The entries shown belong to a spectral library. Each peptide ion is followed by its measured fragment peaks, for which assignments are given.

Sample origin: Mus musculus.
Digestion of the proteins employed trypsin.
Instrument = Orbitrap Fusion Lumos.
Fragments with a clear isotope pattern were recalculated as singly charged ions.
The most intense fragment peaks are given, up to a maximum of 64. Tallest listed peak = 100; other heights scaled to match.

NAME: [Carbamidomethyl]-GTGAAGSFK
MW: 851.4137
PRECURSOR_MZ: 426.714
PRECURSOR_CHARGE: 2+
|m/z|int|ion|
|:---|:---|:---|
|637.3309|100|y7+|
|789.3907|77||
|143.0819|74|int(AA)|
|171.0769|60||
|509.2726|53|y5+|
|438.2357|45|y4+|
|294.1822|37|y2+|
|147.1131|33|y1+|
|580.3101|31|y6+|
|129.1025|29|y1-H2O+|
|170.0928|19||
|216.0984|18|b2+|
|120.0810|18|imm. F|
|130.0866|17|y1-NH3+|
|210.0879|16||
|198.0878|16|b2-H2O+|
|598.4048|16||
|381.2144|15|y3+|
|254.1503|15||
|344.1557|13|b4+|
|626.4012|11||
|159.0768|11|int(TG)|
|125.0713|10||
|478.2061|10||
|153.0661|10||
|188.1035|10|a2+|
|175.1194|10||
|281.1258|9||
|273.1188|9|b3+|
|110.0715|9||
|326.1470|9|b4-H2O+|
|133.0611|9||
|780.4879|8||
|255.1095|8|b3-H2O+|
|738.3781|8|y8+|
|716.3372|8||
|619.3207|8|y7-H2O+|
|316.1619|7|a4+|
|276.1713|7|y2-H2O+|
|634.3313|7||
|136.0760|7||
|752.4783|7||
|533.2864|7||
|155.0818|6||
|420.2229|6|y4-H2O+|
|131.0818|6|int(TG-CO)|
|199.0718|6||
|750.4647|6||
|141.0664|5|int(TG-H2O)|
|156.0772|5||
|299.1371|5||
|253.1300|5||
|473.2168|5||
|408.2160|5||
|352.1629|5||
|200.1036|5|int(GAA)|
|271.1757|5||
|212.1033|5|int(TGA-H2O)|
|181.0613|5||
|230.1146|5|int(TGA)|
|269.1239|5||
|445.2202|4||
|324.1686|4||
|491.2583|4|y5-H2O+|
END
Certainty: very likely

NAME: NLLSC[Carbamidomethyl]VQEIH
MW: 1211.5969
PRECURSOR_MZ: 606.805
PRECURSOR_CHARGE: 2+
|m/z|int|ion|
|:---|:---|:---|
|200.1398|100|a2+|
|872.3911|49|y7+|
|178.0536|48||
|156.0771|47|y1+|
|228.1346|43|b2+|
|985.4734|34|y8+|
|159.0920|31||
|341.2197|22|b3+|
|120.0810|21||
|604.2397|20||
|588.2917|17||
|183.1134|16|int(LS-H2O)|
|210.0257|15||
|419.2270|15||
|589.2794|15||
|269.1613|14|y2+|
|258.1090|13|int(QE)|
|785.3628|12|y6+|
|717.3243|11||
|203.0199|11||
|176.0205|11||
|160.0430|11||
|396.0429|10||
|129.1026|10||
|260.0410|10||
|136.0761|10||
|155.1182|9||
|201.1234|9|int(LS)|
|526.2619|9|y4+|
|216.0988|9||
|147.1132|8||
|509.2368|8|y4-NH3+|
|398.2030|8|y3+|
|460.2055|8||
|625.3303|8|y5+|
|278.0516|8||
|248.0697|8|int(SC[Carbamidomethyl])|
|175.1197|7||
|248.1608|7||
|130.0654|7||
|173.1289|7|int(LS-CO)|
|385.1824|7||
|371.1937|7|int(QEI)|
|282.1817|7||
|197.1284|7||
|261.0250|6||
|200.1609|6||
|380.1914|6|y3-H2O+|
|484.2490|6||
|211.1436|6||
|202.0826|6||
|682.7559|6||
|508.2509|6|y4-H2O+|
|734.2960|6||
|369.1531|6||
|586.2309|6||
|388.1652|6|int(C[Carbamidomethyl]VQ)|
|141.1026|6||
|571.2683|5||
|363.2091|5||
|517.2089|5|int(C[Carbamidomethyl]VQE)|
|804.3477|5||
|159.0779|5||
|748.2925|5||
END
Certainty: near certain

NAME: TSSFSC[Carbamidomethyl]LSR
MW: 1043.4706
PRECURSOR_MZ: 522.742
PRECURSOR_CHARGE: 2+
|m/z|int|ion|
|:---|:---|:---|
|856.3982|100|y7+|
|622.2994|80|y5+|
|769.3672|49|y6+|
|161.0924|35|a2+|
|535.2675|22|y4+|
|178.0537|22||
|207.1133|20|int(SF-CO)|
|943.4324|19|y8+|
|189.0874|17|b2+|
|175.1195|16|y1+|
|829.4695|15||
|838.3900|15|y7-H2O+|
|171.0769|13|b2-H2O+|
|210.0258|13||
|258.1094|13|b3-H2O+|
|120.0810|13|imm. F|
|129.1025|10||
|143.0818|10||
|731.4113|9||
|262.1520|9|y2+|
|743.4669|8||
|602.3692|8||
|116.0708|8||
|838.3840|8||
|375.2369|7|y3+|
|414.7377|7||
|782.4395|7||
|240.0986|6||
|263.1399|6||
|178.2852|6||
|235.1082|5|int(SF)|
|173.1286|5|int(LS-CO)|
|147.1131|5||
|310.0607|5||
|925.4196|5|y8-H2O+|
|110.0716|4||
|136.0760|4||
|160.0428|4||
|227.1036|4||
|828.4648|4||
|187.1079|4||
|145.0612|4||
|169.0976|4||
|199.1080|3||
|303.2158|3||
|260.0417|3||
|248.0712|3|int(SC[Carbamidomethyl])|
|604.2908|3|y5-H2O+|
|238.1195|3||
|233.1658|3||
|304.1308|3||
|244.1662|3||
|205.0359|3||
|583.8060|3||
|201.1237|3|int(LS)|
|176.0202|3||
|758.4146|3||
|130.0864|3||
|555.2975|3||
|633.3403|3||
|414.2351|3||
|751.3557|2|y6-H2O+|
|183.1136|2|int(LS-H2O)|
|143.1182|2||
END
Certainty: near certain